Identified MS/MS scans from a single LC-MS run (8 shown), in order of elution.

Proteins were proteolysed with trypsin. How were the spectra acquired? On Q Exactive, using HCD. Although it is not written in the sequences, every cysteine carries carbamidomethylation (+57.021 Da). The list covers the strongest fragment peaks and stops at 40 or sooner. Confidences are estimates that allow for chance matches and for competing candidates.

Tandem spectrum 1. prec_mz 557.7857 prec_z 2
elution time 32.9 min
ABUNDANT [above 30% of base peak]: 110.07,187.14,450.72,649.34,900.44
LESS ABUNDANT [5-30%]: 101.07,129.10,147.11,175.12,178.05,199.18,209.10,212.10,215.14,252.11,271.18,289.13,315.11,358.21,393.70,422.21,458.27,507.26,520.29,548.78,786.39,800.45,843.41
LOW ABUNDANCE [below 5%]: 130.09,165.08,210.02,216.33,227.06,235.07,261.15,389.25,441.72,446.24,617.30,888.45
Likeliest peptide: TLGGHEMTLR
Confidence: high, 99%
PTMs: none; Intensity explained: 75%
Fragment matches:
  110.07 imm H
  175.12 y1
  187.14 a2
  215.14 b2
  252.11 internal GGH
  271.18 y2-NH3
  389.25 y3
  393.70 y6^2
  422.21 y7^2
  441.72 y8-H2O^2
  450.72 y8^2
  507.26 y9^2
  520.29 y4
  548.78 p-H2O^2
  649.34 y5
  786.39 y6
  843.41 y7
  900.44 y8

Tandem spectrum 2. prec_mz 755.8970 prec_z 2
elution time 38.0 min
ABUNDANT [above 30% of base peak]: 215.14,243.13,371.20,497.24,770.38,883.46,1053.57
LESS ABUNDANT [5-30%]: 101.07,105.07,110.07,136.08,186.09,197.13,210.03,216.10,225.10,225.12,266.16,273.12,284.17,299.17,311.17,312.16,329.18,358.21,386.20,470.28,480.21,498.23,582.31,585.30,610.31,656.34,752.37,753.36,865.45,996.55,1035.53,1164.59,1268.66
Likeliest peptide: ELSQGLINADVSHK
Confidence: high, 99%
PTMs: none; Intensity explained: 87%
Fragment matches:
  101.07 imm Q
  110.07 imm H
  186.09 internal QG
  215.14 a2
  216.10 internal SQ
  225.10 internal SH
  225.12 b2-H2O
  243.13 b2
  266.16 y2-H2O
  273.12 internal SQG
  284.17 y2
  299.17 internal QGL
  311.17 internal LSQ-H2O
  312.16 b3-H2O
  329.18 internal LSQ
  371.20 y3
  386.20 internal LSQG
  470.28 y4
  497.24 b5-H2O
  582.31 y11-H2O^2
  585.30 y5
  656.34 y6
  752.37 y7-H2O
  753.36 y7-NH3
  770.38 y7
  865.45 y8-H2O
  883.46 y8
  996.55 y9
  1053.57 y10
  1164.59 y11-NH3
  1268.66 y12

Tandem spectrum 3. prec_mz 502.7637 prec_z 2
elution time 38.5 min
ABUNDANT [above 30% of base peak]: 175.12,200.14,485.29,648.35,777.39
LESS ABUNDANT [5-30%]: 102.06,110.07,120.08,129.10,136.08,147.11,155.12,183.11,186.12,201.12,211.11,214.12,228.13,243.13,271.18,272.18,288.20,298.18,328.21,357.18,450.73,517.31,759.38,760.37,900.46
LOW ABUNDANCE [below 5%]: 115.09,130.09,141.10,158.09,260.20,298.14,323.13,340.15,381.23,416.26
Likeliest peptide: NLEMTQIR
Confidence: high, 99%
PTMs: none; Intensity explained: 62%
Fragment matches:
  102.06 imm E
  158.09 y1-NH3
  175.12 y1
  200.14 a2
  211.11 b2-NH3
  228.13 b2
  243.13 internal LE
  271.18 y2-NH3
  288.20 y2
  340.15 b3-NH3
  357.18 b3
  416.26 y3
  517.31 y4
  648.35 y5
  759.38 y6-H2O
  760.37 y6-NH3
  777.39 y6

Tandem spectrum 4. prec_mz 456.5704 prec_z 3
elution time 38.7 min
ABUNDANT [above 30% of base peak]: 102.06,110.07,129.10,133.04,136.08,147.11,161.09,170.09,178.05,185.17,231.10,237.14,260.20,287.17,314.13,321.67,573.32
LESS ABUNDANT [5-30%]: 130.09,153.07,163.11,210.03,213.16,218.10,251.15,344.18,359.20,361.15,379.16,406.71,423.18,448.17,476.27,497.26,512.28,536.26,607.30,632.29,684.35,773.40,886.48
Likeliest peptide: NMVHLAEPTDLK
Confidence: high, 99%
PTMs: none; Intensity explained: 44%
Fragment matches:
  102.06 imm E
  110.07 imm H
  129.10 y1-H2O
  130.09 y1-NH3
  147.11 y1
  218.10 a2
  260.20 y2
  287.17 y5^2
  314.13 internal PTD
  476.27 y4
  512.28 y9^2
  573.32 y5
  684.35 y6-H2O
  773.40 y7
  886.48 y8

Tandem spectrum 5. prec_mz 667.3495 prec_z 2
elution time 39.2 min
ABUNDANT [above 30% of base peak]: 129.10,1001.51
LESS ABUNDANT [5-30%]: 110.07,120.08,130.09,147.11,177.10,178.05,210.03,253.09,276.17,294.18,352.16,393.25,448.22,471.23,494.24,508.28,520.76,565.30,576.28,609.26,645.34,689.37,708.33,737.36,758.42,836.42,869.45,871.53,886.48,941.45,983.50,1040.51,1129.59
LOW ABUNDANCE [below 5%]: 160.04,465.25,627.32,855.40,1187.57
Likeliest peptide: GFKDQIHDVFK
Confidence: high, 99%
PTMs: none; Intensity explained: 85%
Fragment matches:
  110.07 imm H
  120.08 imm F
  129.10 y1-H2O
  130.09 y1-NH3
  147.11 y1
  177.10 a2
  253.09 internal HD
  276.17 y2-H2O
  294.18 y2
  352.16 internal HDV
  393.25 y3
  448.22 b4
  465.25 internal IHDV
  471.23 b8^2
  494.24 internal DQIH
  508.28 y4
  520.76 b9^2
  565.30 y9^2
  576.28 b5
  627.32 y5-H2O
  645.34 y5
  689.37 b6
  758.42 y6
  869.45 y7-NH3
  886.48 y7
  941.45 b8
  983.50 y8-H2O
  1001.51 y8
  1040.51 b9
  1129.59 y9

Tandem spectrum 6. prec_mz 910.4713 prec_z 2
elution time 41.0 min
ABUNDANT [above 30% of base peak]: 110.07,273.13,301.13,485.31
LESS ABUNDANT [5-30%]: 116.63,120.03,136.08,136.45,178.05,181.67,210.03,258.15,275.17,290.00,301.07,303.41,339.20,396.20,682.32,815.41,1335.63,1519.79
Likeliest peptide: HYLSSNLYNSGVPLQK
Confidence: fairly high, 90%
PTMs: none; Intensity explained: 74%
Fragment matches:
  110.07 imm H
  136.08 imm Y
  258.15 y2-NH3
  273.13 a2
  275.17 y2
  301.13 b2
  339.20 internal PLQ
  396.20 b3-H2O
  485.31 y4
  815.41 b7
  1335.63 b12
  1519.79 y14

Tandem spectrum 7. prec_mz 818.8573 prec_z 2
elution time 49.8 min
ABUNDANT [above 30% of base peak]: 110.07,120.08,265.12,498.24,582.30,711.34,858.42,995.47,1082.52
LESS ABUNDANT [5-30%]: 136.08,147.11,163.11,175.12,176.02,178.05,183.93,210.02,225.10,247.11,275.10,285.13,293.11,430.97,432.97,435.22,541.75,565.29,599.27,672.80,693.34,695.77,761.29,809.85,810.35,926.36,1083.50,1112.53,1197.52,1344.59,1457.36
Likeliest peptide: EYFDSHFEPFYR
Confidence: high, 99%
PTMs: none; Intensity explained: 79%
Fragment matches:
  110.07 imm H
  120.08 imm F
  136.08 imm Y
  175.12 y1
  225.10 internal SH
  265.12 a2
  275.10 b2-H2O
  285.13 internal HF
  293.11 b2
  498.24 y7^2
  541.75 y8^2
  565.29 y4-NH3
  582.30 y4
  599.27 y9^2
  672.80 y10^2
  693.34 y5-H2O
  711.34 y5
  761.29 b6-H2O
  809.85 p-H2O^2
  810.35 p-NH3^2
  858.42 y6
  926.36 b7
  995.47 y7
  1082.52 y8
  1197.52 y9
  1344.59 y10

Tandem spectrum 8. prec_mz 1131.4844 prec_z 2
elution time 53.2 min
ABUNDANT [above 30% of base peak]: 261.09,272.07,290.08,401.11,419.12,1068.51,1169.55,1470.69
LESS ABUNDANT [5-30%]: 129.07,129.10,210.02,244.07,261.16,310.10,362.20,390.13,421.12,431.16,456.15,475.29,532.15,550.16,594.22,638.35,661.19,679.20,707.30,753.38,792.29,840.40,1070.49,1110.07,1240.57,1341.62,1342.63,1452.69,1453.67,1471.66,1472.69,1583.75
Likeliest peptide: ECEMEIETATPMSDYLTNK
Confidence: high, 99%
PTMs: only the fixed ones; Intensity explained: 87%
Fragment matches:
  129.10 y1-H2O
  261.09 internal EM
  261.16 y2
  272.07 b2-H2O
  290.08 b2
  362.20 y3
  390.13 internal EME
  401.11 b3-H2O
  419.12 b3
  421.12 internal CEM
  431.16 internal PMSD
  475.29 y4
  532.15 b4-H2O
  550.16 b4
  594.22 internal PMSDY
  638.35 y5
  661.19 b5-H2O
  679.20 b5
  707.30 internal PMSDYL
  753.38 y6
  792.29 b6
  840.40 y7
  1068.51 y9
  1169.55 y10
  1240.57 y11
  1341.62 y12
  1342.63 y12 M+1
  1452.69 y13-H2O
  1453.67 y13-NH3
  1470.69 y13
  1583.75 y14